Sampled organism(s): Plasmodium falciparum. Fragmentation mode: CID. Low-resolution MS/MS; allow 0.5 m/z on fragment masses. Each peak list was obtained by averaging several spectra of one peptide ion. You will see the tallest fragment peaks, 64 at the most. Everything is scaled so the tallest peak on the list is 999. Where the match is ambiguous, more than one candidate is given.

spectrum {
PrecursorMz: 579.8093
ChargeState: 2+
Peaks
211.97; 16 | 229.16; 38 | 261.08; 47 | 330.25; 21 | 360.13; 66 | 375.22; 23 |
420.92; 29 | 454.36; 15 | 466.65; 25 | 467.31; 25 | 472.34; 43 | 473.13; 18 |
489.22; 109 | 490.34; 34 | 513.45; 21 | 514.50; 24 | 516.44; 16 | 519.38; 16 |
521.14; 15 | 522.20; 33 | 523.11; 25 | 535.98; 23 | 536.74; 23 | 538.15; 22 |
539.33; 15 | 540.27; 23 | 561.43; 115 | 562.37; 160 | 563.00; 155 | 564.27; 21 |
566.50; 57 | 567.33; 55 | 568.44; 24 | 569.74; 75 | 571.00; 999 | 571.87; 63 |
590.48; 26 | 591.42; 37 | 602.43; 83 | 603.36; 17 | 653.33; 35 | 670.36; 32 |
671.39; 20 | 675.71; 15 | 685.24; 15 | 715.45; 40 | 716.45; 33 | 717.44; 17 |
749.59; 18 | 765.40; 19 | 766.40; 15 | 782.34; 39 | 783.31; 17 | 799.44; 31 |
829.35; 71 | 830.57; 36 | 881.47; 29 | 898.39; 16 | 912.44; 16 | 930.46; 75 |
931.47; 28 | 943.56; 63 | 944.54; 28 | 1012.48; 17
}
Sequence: NNTNLLEVNK 0.99
Order not shown by the fragments: N9-K10
Identified fragments: 229.16 is b2 | 261.08 is y2 | 330.25 is b3 | 360.13 is y3 | 489.22 is y4 | 490.34 is y4+i | 540.27 is b5-17 | 571.00 is prec-18^2 | 602.43 is y5 | 603.36 is y5+i | 653.33 is b6-17 | 670.36 is b6 | 715.45 is y6 | 782.34 is b7-17 | 783.31 is b7-17+i | 799.44 is b7 | 829.35 is y7 | 881.47 is b8-17 | 930.46 is y8 | 931.47 is y8+i